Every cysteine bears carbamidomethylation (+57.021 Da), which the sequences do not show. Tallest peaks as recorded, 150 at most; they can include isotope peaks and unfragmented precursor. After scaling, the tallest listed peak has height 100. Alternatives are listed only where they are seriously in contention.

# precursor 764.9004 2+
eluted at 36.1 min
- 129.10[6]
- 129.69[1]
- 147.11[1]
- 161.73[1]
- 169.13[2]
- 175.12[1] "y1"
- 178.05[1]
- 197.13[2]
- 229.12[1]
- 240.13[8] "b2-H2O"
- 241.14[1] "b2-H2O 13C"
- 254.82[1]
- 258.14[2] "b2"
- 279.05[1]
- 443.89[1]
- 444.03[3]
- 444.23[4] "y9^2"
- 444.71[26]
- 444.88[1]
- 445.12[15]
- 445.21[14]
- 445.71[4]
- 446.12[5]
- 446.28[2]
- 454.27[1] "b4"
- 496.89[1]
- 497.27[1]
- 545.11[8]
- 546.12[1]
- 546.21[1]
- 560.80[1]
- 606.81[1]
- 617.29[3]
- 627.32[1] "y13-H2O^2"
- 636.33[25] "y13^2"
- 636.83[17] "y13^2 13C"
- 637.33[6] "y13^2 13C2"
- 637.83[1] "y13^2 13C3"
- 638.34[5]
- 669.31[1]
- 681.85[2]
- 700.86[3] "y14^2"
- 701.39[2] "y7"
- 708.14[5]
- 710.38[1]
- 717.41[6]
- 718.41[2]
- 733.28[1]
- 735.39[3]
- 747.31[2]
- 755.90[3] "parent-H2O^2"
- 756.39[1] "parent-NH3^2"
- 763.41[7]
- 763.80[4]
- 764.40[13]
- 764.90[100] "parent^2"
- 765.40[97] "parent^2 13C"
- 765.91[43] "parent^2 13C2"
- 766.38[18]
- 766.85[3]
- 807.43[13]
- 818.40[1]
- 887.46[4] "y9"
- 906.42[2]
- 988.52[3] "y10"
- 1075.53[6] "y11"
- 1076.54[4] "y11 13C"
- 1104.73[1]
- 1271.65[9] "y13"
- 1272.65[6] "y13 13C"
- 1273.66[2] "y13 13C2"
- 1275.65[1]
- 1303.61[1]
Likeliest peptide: KEPVSTGESGPVSVR, firm
Modified residues: none | Theoretical neutral mass: 1527.7893 Da | Precursor mass error: -2.0 ppm | Share of listed intensity explained: 64% | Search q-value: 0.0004 | Residues whose order the peaks leave open: P3-V4, G7-E8, S9-V14

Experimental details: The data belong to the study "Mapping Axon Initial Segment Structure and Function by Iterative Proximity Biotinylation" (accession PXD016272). Source organism: Rattus norvegicus. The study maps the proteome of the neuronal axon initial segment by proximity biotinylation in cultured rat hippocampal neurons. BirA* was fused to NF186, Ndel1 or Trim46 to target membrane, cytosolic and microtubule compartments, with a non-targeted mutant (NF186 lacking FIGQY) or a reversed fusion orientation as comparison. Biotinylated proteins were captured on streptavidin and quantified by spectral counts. Sample conditions: strain: Sprague-Dawley; material: primary hippocampal neurons; extract: streptavidin pull-down of biotinylated proteins. The digest was prepared with trypsin. Fragmented using HCD.